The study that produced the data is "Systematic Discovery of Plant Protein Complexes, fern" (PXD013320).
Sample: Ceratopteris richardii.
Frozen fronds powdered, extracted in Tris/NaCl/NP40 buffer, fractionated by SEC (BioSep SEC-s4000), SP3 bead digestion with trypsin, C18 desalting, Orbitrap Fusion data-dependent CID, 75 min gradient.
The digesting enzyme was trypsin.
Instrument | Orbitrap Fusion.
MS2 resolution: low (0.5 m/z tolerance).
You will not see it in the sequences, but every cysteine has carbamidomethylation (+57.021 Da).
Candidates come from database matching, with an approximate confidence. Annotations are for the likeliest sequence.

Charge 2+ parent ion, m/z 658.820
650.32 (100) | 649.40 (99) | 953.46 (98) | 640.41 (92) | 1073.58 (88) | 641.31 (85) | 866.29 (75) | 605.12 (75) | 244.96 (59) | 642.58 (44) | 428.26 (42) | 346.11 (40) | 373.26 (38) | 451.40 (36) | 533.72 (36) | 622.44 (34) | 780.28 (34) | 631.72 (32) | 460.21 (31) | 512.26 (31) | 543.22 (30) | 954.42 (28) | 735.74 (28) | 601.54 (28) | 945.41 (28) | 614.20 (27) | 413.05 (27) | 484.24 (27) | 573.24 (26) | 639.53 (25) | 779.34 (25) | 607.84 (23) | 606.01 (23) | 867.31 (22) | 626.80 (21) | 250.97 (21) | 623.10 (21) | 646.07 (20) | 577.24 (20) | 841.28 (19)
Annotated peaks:
605.12,y6
779.34,y8 +SS
866.29,y9 +S
953.46,y10 +S
533.72,y11++ +I
577.24,y12++ +S
250.97,b2 +YS
451.40,b4 +IS
346.11,b3-H2O
606.01,y6 isotope
867.31,y9 isotope
954.42,y10 isotope
Candidate: YSISSSSSGSNLK
Est. probability: 99%
Mods: none
Elemental formula: C54H89N15O23
Matched intensity: 30%
Cleavages seen: 6 of 12
Neutral mass: 1315.625 Da
Residues the ladder does not order: S8-K13